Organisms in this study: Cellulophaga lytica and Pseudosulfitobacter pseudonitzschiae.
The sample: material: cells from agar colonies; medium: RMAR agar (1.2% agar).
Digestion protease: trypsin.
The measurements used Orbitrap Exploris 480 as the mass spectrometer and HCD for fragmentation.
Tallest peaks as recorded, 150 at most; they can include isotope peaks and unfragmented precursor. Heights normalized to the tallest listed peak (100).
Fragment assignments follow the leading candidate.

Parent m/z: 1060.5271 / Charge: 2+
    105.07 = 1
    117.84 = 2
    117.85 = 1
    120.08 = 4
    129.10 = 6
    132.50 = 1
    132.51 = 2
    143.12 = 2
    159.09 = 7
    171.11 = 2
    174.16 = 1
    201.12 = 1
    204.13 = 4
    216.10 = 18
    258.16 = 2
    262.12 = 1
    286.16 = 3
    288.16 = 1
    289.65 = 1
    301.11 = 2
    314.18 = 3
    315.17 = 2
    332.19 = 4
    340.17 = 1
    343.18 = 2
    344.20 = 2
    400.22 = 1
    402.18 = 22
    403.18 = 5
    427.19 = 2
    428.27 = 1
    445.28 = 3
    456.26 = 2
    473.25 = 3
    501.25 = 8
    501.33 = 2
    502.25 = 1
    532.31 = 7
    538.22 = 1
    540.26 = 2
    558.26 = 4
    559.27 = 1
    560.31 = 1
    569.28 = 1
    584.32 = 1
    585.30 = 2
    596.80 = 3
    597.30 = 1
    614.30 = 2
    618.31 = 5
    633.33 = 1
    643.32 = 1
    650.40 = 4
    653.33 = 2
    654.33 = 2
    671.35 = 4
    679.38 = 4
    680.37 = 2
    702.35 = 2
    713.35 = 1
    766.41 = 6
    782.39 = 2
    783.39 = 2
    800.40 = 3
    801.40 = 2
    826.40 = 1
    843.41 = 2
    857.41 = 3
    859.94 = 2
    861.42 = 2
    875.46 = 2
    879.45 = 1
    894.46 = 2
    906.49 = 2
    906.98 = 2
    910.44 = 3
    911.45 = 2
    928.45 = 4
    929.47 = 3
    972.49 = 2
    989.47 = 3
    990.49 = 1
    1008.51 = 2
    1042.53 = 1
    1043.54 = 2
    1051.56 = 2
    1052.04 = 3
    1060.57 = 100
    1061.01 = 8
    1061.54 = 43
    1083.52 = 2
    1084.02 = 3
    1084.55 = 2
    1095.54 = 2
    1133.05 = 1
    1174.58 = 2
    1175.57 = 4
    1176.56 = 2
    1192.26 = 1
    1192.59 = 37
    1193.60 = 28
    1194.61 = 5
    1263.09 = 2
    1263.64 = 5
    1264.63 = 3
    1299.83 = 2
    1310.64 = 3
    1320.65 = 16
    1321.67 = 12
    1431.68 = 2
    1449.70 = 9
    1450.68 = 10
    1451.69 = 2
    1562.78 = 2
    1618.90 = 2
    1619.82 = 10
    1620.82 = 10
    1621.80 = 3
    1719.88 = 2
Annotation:
  120.08 imm(F)
  129.10 y(1)-H2O
  143.12 int GL-CO
  159.09 imm(W)
  171.11 int GL
  201.12 int SI
  204.13 y(2)
  216.10 b(2)
  258.16 int WV-CO
  286.16 int WV
  314.18 y(3)-H2O
  315.17 y(3)-NH3
  332.19 y(3)
  343.18 int WVG
  402.18 b(3)
  403.18 b(3)+i
  427.19 int PSNQ
  445.28 y(4)
  456.26 int WVGL
  473.25 a(4)
  501.25 b(4)
  532.31 y(5)
  540.26 b(5)-H2O
  558.26 b(5)
  559.27 b(5)+i
  596.80 y(11)^2
  597.30 y(11)^2+i
  653.33 b(6)-H2O
  671.35 b(6)
  679.38 y(6)
  766.41 y(7)
  782.39 b(7)-H2O
  783.39 b(7)-H2O+i
  800.40 b(7)
  801.40 b(7)+i
  857.41 b(8)
  859.94 y(17)^2
  894.46 y(8)
  910.44 b(9)-H2O
  911.45 b(9)-H2O+i
  928.45 b(9)
  990.49 y(9)-H2O
  1008.51 y(9)
  1095.54 y(10)
  1174.58 y(11)-H2O
  1175.57 y(11)-NH3
  1192.59 y(11)
  1193.60 y(11)+i
  1194.61 y(11)+2i
  1263.64 y(12)
  1320.65 y(13)
  1431.68 y(14)-H2O
  1449.70 y(14)
  1562.78 y(15)
  1619.82 y(16)
  1620.82 y(16)+i
Possible sequences:
#1 SQWVGLEGAPSNQSFSIQGK | 99%
PTMs: none | Calculated monoisotopic mass: 2119.0334 Da | Precursor error: +2.9 ppm | From protein: Putative membrane protein (Celly_3259, F0RF60) | Residues: 60-79 | Order not shown by the fragments: S1-Q2, G19-K20